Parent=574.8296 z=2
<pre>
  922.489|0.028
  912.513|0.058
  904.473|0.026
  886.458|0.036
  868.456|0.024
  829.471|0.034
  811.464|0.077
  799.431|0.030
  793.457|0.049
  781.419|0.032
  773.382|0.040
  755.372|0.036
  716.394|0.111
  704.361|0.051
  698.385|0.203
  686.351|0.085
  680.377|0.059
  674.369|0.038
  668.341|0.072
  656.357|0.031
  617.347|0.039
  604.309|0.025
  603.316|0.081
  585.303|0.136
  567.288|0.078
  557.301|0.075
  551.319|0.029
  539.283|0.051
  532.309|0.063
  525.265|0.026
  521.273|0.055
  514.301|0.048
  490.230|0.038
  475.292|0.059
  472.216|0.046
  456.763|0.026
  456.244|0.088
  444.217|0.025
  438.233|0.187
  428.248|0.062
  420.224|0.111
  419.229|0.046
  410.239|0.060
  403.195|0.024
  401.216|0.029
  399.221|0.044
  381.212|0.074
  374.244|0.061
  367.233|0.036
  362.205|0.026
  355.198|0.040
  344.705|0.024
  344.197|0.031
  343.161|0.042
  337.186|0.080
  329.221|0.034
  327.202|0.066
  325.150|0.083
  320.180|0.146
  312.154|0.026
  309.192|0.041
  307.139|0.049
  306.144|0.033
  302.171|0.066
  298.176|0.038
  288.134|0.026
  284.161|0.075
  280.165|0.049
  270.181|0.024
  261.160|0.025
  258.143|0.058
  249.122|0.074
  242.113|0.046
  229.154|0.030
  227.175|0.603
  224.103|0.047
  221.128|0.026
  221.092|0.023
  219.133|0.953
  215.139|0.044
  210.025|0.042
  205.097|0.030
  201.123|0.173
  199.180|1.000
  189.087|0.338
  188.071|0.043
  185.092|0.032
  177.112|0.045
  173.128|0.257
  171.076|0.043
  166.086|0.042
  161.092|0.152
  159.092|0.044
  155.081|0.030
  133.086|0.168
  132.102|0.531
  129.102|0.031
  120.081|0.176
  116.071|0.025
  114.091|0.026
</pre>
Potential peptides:
1. IIFTGPSITSL, probability 99%
PTMs: none; Chemical formula: C54H89N11O16; Theoretical neutral mass: 1147.6489 Da; Precursor error: -3.7 ppm; Explained intensity: 65%; Backbone bonds with an ion: 8 of 10; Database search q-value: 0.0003; Protein: PiggyBac transposable element-derived protein 5 (PGBD5, Q8N414); Residues: 339-349; Measured neutral mass: 1147.645 Da; Order not fixed by the main ion series: P6-S7
Marked peaks: 114.09 = y1-18; 120.08 = immonium F; 132.10 = y1; 155.08 = internal GP; 161.09 = internal TS-28; 171.08 = internal TS-18; 185.09 = internal PS; 189.09 = internal TS; 199.18 = a2; 201.12 = y2-18; 215.14 = internal IT; 219.13 = y2; 221.13 = internal FT-28; 224.10 = internal GPS-18; 227.18 = b2; 242.11 = internal GPS; 249.12 = internal FT; 261.16 = internal IF; 280.17 = internal PSI-18; 288.13 = internal FTG-18; 298.18 = internal PSI; 302.17 = y3-18; 306.14 = internal FTG; 320.18 = y3; 343.16 = internal TGPS; 344.20 = internal IFT-18; 355.20 = internal GPSI; 362.21 = internal IFT; 374.24 = b3; 399.22 = internal PSIT; 403.20 = internal FTGP; 419.23 = internal IFTG; 475.29 = b4; 514.30 = b5-18; 532.31 = b5; 617.35 = y6; 656.36 = y7-18; 674.37 = y7; 698.39 = b7-18; 716.39 = b7; 811.46 = b8-18; 829.47 = b8; 904.47 = y9-18; 912.51 = b9-18; 922.49 = y9

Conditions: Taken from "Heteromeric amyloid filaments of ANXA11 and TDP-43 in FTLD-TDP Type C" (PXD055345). Source organism: Homo sapiens. Sample details: material: prefrontal cortex, sarkosyl-insoluble filament extract; clinical group: FTLD-TDP type C; extract: sarkosyl-insoluble, chymotrypsin digest; fraction: 2. The digest was prepared with chymotrypsin. Tandem mass spectra were obtained on Q Exactive Plus by means of HCD fragmentation.